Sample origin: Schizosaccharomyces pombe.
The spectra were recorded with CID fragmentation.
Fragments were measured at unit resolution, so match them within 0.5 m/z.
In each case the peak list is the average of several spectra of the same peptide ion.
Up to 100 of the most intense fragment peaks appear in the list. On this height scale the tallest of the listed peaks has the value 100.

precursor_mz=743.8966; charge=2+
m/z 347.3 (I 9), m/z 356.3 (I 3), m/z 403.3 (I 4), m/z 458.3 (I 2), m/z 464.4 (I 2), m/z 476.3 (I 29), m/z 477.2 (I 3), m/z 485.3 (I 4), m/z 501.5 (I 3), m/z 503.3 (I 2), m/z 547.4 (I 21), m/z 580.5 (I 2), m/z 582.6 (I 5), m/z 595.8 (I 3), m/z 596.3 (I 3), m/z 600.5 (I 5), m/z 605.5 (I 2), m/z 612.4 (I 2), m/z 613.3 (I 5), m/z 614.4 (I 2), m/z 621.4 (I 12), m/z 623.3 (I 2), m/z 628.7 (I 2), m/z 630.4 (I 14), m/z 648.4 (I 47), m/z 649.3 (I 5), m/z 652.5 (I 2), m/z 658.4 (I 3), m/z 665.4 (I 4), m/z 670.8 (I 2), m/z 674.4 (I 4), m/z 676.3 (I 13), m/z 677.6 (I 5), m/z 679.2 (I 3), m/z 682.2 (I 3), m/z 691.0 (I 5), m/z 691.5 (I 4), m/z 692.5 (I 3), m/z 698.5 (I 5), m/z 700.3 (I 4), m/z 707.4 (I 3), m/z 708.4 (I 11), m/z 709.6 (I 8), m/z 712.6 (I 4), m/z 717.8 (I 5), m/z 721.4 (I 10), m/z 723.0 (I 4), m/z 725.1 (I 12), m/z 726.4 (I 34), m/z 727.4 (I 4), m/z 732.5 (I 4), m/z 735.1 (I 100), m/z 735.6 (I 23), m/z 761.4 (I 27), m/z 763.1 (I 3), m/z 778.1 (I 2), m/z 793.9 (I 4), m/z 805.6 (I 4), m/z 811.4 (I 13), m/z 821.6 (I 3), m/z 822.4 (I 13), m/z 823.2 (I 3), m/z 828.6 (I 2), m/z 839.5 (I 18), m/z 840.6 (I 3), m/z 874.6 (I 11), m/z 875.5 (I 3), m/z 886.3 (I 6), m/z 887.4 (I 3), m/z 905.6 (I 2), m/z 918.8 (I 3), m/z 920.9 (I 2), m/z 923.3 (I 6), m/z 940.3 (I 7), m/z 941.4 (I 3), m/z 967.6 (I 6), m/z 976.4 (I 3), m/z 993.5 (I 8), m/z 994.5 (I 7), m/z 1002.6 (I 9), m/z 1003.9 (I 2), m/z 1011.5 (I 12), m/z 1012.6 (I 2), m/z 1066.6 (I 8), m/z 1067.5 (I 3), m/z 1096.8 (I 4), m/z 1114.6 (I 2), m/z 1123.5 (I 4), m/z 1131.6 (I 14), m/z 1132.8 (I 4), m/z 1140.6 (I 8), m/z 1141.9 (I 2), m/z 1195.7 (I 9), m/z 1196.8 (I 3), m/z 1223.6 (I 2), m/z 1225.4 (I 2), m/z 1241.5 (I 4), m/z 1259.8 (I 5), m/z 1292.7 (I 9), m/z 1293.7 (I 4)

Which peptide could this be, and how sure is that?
{"NLQEQLITAETAR": "99%"}

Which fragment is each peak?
{"735.1": "precursor-H2O++", "648.4": "y6", "726.4": "b6", "476.3": "y4", "761.4": "y7", "547.4": "y5", "839.5": "b7", "1131.6": "y10", "630.4": "y6-H2O or y11++", "822.4": "b7-NH3", "1011.5": "b9", "621.4": "y11-H2O++", "708.4": "b6-H2O", "874.6": "y8", "1002.6": "y9", "347.3": "y3", "993.5": "b9-H2O", "1140.6": "b10", "613.3": "b5", "649.3": "y6 isotope", "727.4": "b6 isotope", "485.3": "b4", "875.5": "y8 isotope", "596.3": "b5-NH3", "356.3": "b3", "840.6": "b7 isotope", "477.2": "y4 isotope", "458.3": "y4-H2O", "614.4": "b5 isotope", "1012.6": "b9 isotope"}

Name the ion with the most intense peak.
That peak, m/z 735.1, is precursor-H2O++: the whole peptide after loss of water.

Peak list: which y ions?
y3, y4, y5, y6, y7, y8, y9 and y10.

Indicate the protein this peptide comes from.
Swi5-dependent recombination DNA repair protein 1 (sfr1, Q9USV1), residues 195 to 207.